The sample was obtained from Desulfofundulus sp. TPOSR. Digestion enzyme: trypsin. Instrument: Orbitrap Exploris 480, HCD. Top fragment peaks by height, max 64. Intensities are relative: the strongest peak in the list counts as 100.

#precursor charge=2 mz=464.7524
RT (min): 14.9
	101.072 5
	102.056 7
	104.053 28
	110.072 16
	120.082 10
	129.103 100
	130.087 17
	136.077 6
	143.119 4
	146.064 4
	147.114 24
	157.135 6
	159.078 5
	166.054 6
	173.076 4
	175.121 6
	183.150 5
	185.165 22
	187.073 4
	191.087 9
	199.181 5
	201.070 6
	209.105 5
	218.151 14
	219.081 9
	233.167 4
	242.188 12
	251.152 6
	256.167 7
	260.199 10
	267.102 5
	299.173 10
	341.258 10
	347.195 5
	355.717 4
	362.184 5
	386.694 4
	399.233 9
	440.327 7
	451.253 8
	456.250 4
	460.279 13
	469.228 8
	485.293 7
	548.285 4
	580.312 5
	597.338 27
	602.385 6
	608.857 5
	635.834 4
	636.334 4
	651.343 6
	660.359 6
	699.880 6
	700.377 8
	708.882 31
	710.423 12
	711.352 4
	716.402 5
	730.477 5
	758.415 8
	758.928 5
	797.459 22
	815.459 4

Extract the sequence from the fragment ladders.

The precursor appears at m/z 464.7524 with charge 2+; its neutral mass is 927.490 Da.

For the y series, read from the C-terminus and start from water plus a proton (19.018):
y1 147.114: +128.096 = K
y2 218.151: +71.037 = A
y3 347.195: +129.044 = E
y4 460.279: +113.084 = L/I
y5 597.338: +137.059 = H
y6 710.423: +113.085 = L/I
y7 797.459: +87.036 = S
Delta (MH+ - last y): 131.04 = M

b ladder, starting at 1.007 for a proton, read from the N-terminus:
b2 219.081: +218.074 = a gap that may be A + M(+15.99), or M + S (this step gives no order)
b4 469.228: +250.147 = a gap that may be H + L/I (this step gives no order)
b6 711.352: +242.124 = a gap that may be E + L/I, or K + N (this step gives no order)
Difference between MH+ less water and the last b ion: 199.13 = a gap that may be A + K (this step gives no order)

MSIHLEAK matches; calculated mass 927.485 Da. The mass differences alone cannot distinguish L from I.

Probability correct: 0.99
Marked peaks:
  147.11 y1 +K
  218.15 y2 +A
  347.20 y3 +E
  460.28 y4 +L
  597.34 y5 +H
  299.17 y5++
  710.42 y6 +I
  355.72 y6++
  797.46 y7 +S
  399.23 y7++
  219.08 b2 +MS
  469.23 b4 +IH
  711.35 b6 +LE
  129.10 y1-H2O
  130.09 y1-NH3
  580.31 y5-NH3
  201.07 b2-H2O
  191.09 a2
  102.06 immonium E
  104.05 immonium M
  110.07 immonium H